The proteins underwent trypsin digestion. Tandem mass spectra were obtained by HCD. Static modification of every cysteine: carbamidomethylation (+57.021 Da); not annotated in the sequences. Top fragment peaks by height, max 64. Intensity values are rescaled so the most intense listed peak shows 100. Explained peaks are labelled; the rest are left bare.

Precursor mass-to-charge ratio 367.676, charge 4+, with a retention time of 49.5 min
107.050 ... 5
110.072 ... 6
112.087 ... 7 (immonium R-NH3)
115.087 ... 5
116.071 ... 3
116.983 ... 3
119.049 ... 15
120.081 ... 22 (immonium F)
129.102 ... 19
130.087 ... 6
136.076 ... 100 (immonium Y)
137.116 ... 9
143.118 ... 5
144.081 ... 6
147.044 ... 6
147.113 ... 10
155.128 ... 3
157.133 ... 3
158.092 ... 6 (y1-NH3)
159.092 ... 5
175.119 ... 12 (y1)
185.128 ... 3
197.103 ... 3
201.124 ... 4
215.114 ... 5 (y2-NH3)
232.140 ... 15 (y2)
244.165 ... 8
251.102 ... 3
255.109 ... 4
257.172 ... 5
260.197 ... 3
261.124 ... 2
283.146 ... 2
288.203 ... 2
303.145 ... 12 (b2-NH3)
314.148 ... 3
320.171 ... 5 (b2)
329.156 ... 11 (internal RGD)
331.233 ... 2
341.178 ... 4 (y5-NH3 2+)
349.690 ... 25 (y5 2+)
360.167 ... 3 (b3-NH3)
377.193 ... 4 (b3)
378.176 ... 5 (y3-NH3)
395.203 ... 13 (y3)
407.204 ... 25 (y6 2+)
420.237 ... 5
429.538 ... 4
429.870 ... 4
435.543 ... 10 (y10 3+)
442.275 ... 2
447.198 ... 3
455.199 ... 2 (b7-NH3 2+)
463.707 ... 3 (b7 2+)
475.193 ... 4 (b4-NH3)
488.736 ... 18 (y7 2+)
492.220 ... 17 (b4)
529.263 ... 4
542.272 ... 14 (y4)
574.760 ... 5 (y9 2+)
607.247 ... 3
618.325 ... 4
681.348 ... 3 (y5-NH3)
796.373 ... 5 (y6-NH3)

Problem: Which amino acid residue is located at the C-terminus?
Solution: R = arginine.

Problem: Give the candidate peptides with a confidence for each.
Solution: YRGDYDRFYGR (confidence 0.99)